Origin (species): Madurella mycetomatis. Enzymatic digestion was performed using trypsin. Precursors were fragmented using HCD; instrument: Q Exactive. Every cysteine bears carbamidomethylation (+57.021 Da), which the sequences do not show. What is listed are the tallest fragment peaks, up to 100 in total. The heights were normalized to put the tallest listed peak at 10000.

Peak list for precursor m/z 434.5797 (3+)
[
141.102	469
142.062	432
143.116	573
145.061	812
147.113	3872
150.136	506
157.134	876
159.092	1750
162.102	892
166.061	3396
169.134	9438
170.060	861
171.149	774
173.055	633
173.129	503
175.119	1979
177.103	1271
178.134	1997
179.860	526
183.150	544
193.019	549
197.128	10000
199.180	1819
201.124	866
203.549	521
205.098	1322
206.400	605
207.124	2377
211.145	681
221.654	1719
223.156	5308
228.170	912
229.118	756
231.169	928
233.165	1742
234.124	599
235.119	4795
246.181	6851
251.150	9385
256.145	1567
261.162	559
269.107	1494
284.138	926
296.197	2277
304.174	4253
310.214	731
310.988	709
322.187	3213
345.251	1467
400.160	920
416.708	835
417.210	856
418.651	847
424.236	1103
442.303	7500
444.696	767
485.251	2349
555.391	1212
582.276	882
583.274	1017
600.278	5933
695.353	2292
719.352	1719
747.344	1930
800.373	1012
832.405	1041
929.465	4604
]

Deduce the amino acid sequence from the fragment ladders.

With a charge of 3+, the precursor at m/z 434.5797 amounts to 1300.717 Da as a neutral molecule.

y series read C-terminus first; origin at water plus a proton (19.018):
y1 147.113: +128.095 = K
y2 246.181: +99.068 = V
y3 345.251: +99.070 = V
y4 442.303: +97.052 = P
y5 555.391: +113.088 = L/I
Gap between the last y ion and the whole peptide (MH+): 746.33 = an unread stretch

b fragments, read from the N-terminus, starting with one proton (1.007):
b2 251.150: +250.143 = possibly H + L/I
b3 322.187: +71.037 = A
b4 485.251: +163.064 = Y
b5 600.278: +115.027 = D
b6 747.344: +147.066 = F

So far the sequence reads (250.143 Da)AYDFLPVVK, with masses in place of the unread parts. Leu and Ile weigh the same, so both are written L.

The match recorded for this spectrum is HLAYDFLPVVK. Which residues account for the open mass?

HL accounts for the 250.143 gap (calc. 250.143).
The peptide's calculated mass is 1300.718 Da.

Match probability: 99%
Peak annotations:
| m/z | ion |
|---|---|
| 147.113 | y1 |
| 169.134 | internal PV-CO |
| 173.129 | y3^2 |
| 183.150 | internal LP-CO |
| 197.128 | internal PV |
| 211.145 | internal LP |
| 221.654 | y4^2 |
| 223.156 | a2 |
| 228.170 | y2-H2O |
| 233.165 | internal FL-CO |
| 234.124 | b4-H2O^2 |
| 246.181 | y2 |
| 251.150 | b2 |
| 261.162 | internal FL |
| 296.197 | internal PVV |
| 304.174 | b3-H2O |
| 310.214 | internal LPV |
| 322.187 | b3 |
| 345.251 | y3 |
| 442.303 | y4 |
| 485.251 | b4 |
| 555.391 | y5 |
| 600.278 | b5 |
| 719.352 | a6 |
| 747.344 | b6 |